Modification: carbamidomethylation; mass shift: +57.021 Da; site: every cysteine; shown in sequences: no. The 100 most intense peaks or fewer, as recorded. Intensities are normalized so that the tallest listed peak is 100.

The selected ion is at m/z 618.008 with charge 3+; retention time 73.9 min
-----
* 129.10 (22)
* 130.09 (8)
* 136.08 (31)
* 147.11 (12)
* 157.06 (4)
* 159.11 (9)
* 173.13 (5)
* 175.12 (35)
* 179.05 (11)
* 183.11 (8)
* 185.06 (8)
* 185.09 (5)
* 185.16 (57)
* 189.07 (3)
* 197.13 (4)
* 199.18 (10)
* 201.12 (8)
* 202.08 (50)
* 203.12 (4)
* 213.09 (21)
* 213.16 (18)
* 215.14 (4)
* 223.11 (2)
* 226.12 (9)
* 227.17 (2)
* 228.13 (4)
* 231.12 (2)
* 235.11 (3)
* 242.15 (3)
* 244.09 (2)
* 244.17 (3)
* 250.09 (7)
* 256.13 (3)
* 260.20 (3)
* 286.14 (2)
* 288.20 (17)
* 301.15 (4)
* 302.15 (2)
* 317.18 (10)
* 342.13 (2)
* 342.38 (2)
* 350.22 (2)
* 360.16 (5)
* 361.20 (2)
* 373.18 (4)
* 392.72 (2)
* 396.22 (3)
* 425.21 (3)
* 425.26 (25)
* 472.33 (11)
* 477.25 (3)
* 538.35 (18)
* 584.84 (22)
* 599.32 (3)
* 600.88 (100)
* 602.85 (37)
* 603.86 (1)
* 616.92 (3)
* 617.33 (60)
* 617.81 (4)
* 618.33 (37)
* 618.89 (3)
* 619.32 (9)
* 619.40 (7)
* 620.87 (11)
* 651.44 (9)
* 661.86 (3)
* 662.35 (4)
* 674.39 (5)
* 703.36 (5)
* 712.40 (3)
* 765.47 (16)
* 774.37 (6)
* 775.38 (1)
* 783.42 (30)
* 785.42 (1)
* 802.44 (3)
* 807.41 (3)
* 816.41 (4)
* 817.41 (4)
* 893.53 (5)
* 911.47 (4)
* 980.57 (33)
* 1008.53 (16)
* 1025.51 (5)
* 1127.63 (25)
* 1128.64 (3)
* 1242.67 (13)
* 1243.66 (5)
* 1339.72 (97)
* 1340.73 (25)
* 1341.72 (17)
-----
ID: VISNVPDFSQNLLHIR
Confidence: very high
Modified residues: none
Formula: C83H134N24O24
Explained intensity: 36%
Bonds covered: 12 of 15
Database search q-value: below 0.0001
Protein: Glycosylated lysosomal membrane protein (GLMP, A0AC11BY15)
Position in protein: 44-59
Neutral mass: 1851.002 Da
Peaks accounted for: 175.12 y1, 185.16 a2, 213.16 b2, 288.20 y2, 301.15 internal-SNV, 360.16 internal-PDF, 396.22 b4-H2O, 425.26 y3, 538.35 y4, 651.44 y5, 765.47 y6, 893.53 y7, 980.57 y8, 1127.63 y9, 1128.64 y9 13C, 1242.67 y10, 1339.72 y11, 1340.73 y11 13C

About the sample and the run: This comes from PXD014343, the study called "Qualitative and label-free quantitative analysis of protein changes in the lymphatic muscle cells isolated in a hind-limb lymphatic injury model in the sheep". Sample organism: Ovis aries. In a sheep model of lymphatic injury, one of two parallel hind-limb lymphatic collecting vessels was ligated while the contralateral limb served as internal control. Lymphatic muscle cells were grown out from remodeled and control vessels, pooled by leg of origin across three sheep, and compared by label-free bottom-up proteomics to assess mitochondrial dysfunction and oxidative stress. Experimental condition: material: primary lymphatic muscle cells (cultured); medium: DMEM high glucose with 10% fetal bovine serum; pooling: cells pooled from three sheep by leg of origin. The proteins were cleaved with trypsin. Instrument = Q Exactive.